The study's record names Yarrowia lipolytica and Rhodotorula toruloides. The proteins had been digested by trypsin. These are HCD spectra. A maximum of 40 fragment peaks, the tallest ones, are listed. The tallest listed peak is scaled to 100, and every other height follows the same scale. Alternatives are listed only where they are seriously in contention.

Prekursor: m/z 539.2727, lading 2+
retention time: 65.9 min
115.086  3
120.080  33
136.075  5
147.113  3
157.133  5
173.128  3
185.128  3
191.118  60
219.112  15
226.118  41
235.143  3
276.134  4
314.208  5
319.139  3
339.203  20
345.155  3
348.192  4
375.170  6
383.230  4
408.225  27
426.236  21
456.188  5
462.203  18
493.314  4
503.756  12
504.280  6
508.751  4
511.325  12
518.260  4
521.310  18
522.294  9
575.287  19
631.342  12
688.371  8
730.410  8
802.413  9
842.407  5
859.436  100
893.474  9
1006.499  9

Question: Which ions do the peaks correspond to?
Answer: {"y1": 147.11, "y2": 375.17, "y3": 462.20, "y4": 575.29, "y5": 688.37, "y6": 802.41, "y7": 859.44, "y8": 1006.50, "y8^2": 503.76, "b2": 219.11, "b3": 276.13, "y7-NH3": 842.41, "a2": 191.12, "int. ILS": 314.21, "int. FGN": 319.14, "imm F": 120.08}

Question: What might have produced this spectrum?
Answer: AFGNILSC(nem)K
Reliability: 99%

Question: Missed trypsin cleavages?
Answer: No.

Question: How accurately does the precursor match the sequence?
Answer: A theoretical m/z of 539.2735 puts the error at -1.5 ppm.

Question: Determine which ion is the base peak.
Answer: The ion y7 accounts for m/z 859.436: the last 7 residues (GNILSCK), charge 1+.

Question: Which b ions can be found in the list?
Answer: b2 and b3.